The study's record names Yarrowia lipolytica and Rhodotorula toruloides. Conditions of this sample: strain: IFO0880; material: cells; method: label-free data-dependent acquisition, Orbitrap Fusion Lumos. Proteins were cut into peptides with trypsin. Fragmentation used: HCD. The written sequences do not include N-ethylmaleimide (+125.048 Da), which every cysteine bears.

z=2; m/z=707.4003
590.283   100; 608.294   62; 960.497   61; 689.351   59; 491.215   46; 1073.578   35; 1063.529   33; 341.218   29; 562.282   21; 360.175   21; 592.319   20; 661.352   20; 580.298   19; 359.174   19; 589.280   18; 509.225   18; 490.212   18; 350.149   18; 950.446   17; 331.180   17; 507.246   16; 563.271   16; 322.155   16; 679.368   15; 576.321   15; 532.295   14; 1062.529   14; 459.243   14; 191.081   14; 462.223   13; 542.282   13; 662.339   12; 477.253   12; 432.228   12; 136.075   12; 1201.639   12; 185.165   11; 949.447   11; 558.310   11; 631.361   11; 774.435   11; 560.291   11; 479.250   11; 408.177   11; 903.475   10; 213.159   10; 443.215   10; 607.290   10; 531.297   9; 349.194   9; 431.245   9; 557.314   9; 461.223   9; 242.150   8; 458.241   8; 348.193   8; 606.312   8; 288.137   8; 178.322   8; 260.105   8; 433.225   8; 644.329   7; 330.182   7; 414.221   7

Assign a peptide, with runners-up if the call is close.
* VLQIGELVDTAQK	99%

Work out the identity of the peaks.
y5+ = 562.282, y6+ = 661.352, y6++ = 331.180, y7+ = 774.435, y8+ = 903.475, y9+ = 960.497, y10+ = 1073.578, y11+ = 1201.639, b2+ = 213.159, b3+ = 341.218, y6-NH3+ = 644.329, y11-H2O++ = 592.319, a2+ = 185.165